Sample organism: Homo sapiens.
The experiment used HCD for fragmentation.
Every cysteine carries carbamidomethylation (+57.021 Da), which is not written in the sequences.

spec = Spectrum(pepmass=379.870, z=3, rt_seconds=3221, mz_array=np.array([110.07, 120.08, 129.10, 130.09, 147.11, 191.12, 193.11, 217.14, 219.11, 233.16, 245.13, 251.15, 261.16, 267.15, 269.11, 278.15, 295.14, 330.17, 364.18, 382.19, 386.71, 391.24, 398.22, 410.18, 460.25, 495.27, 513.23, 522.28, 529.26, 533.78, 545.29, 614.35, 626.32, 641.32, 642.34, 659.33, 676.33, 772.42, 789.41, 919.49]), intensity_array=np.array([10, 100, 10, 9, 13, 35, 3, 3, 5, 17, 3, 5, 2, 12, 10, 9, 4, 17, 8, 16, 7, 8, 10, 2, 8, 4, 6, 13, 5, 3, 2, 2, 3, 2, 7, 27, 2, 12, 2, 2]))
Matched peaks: y1+ 147.11, y2+ 278.15, y3+ 391.24, y4+ 522.28, y5+ 659.33, y5++ 330.17, y6+ 772.42, y6++ 386.71, y7+ 919.49, y7++ 460.25, y8++ 533.78, b2+ 219.11, y1-H2O+ 129.10, y1-NH3+ 130.09, a2+ 191.12, internal ML-CO 217.14, internal FL-CO 233.16, internal ML 245.13, internal LH 251.15, internal FL 261.16, internal FF-CO 267.15, internal HM 269.11, internal FF 295.14, internal LHM 382.19, internal FLH 398.22, internal LHML 495.27, internal HMLM 513.23, internal FLHM 529.26, internal FFLH 545.29, H immonium 110.07, F immonium 120.08
Peptide call: AFFLHMLMK 99%
Modifications: none | Elemental formula: C55H84N12O10S2 | Intensity explained: 92% | Cleavages seen: 8 of 8 | Source protein: Secretagogin (SCGN, O76038) | Organism: Homo sapiens | Residues the ladder does not order: none